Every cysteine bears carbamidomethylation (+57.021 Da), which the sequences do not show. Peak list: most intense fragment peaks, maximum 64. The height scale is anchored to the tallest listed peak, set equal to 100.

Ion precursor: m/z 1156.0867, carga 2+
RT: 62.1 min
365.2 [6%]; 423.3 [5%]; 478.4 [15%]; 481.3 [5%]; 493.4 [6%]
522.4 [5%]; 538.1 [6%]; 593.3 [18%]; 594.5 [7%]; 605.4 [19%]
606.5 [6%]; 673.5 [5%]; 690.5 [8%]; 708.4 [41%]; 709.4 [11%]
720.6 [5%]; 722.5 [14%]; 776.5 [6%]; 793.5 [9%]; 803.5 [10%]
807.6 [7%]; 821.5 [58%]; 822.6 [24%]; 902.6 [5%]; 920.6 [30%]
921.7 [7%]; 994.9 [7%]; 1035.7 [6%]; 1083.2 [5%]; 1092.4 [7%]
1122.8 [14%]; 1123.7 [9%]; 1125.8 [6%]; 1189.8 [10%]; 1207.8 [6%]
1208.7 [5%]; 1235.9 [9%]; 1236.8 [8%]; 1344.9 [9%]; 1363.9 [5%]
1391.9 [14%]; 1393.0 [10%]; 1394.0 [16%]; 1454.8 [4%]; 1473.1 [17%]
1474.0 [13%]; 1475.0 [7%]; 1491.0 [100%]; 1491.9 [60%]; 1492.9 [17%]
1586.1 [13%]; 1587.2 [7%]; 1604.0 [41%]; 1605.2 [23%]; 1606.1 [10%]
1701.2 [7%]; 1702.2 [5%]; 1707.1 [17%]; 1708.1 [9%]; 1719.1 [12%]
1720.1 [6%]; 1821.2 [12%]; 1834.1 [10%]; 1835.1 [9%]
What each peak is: 605.4 -> y(5); 720.6 -> y(6); 807.6 -> y(7); 920.6 -> y(8); 1035.7 -> y(9); 1122.8 -> y(10); 1235.9 -> y(11); 1394.0 -> y(13); 1491.0 -> y(14); 1604.0 -> y(15); 1719.1 -> y(16); 1834.1 -> y(17); 365.2 -> b(4); 478.4 -> b(5); 593.3 -> b(6); 708.4 -> b(7); 821.5 -> b(8); 1189.8 -> b(12); 1391.9 -> b(14); 1707.1 -> b(17); 1083.2 -> b(21)(2+); 902.6 -> y(8)-H2O; 1473.1 -> y(14)-H2O; 1586.1 -> y(15)-H2O; 1701.2 -> y(16)-H2O; 690.5 -> b(7)-H2O; 803.5 -> b(8)-H2O; 793.5 -> a(8); 1363.9 -> a(14); 594.5 -> b(6)+i; 606.5 -> y(5)+i; 709.4 -> b(7)+i; 822.6 -> b(8)+i; 921.7 -> y(8)+i; 1123.7 -> y(10)+i; 1236.8 -> y(11)+i; 1393.0 -> b(14)+i; 1474.0 -> y(14)-H2O+i; 1491.9 -> y(14)+i; 1587.2 -> y(15)-H2O+i; 1605.2 -> y(15)+i; 1702.2 -> y(16)-H2O+i; 1708.1 -> b(17)+i; 1720.1 -> y(16)+i; 1835.1 -> y(17)+i
Putative peptide: AVGHLDDLPGTLSDLSDLHAHK
Reliability: secure
PTMs: none
Elemental formula: C100H159N29O34
Calculated monoisotopic mass: 2310.1604 Da
Precursor mass error: -0.7 ppm
Intensity explained: 84%
Bonds covered: 14 of 21
Order taken from the database: A1-H4, G10-T11, L18-H21

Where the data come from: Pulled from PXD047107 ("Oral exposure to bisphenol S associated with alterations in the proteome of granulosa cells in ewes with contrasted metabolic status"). Sample: Ovis aries. Sample details: strain: Ile-de-France; material: granulosa cells from preovulatory follicles; fraction: gel band 3. The proteins underwent trypsin digestion. Note that the instrument was LTQ Orbitrap Velos. Fragment m/z values are accurate only to about 0.5.